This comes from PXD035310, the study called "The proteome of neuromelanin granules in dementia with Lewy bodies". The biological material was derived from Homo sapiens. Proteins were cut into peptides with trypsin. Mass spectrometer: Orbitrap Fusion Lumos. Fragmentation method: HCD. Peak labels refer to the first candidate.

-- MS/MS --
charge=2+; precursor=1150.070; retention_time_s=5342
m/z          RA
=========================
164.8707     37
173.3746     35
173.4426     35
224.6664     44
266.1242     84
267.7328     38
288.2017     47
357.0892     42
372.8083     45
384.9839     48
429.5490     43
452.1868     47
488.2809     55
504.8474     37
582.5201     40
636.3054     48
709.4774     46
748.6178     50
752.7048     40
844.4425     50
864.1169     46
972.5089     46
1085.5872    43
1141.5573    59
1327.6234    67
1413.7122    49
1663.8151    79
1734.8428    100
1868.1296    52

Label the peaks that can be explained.
266.1242 -> b2, 288.2017 -> y2, 452.1868 -> b4, 488.2809 -> y4, 636.3054 -> b6, 844.4425 -> y7, 972.5089 -> y8, 1085.5872 -> y9, 1141.5573 -> precursor-NH3²⁺, 1327.6234 -> b12, 1413.7122 -> y12, 1663.8151 -> y14, 1734.8428 -> y15

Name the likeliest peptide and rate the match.
#1 HQADIASYQEAIQQLDAELR | secure

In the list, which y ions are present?
y2, y4, y7, y8, y9, y12, y14 and y15.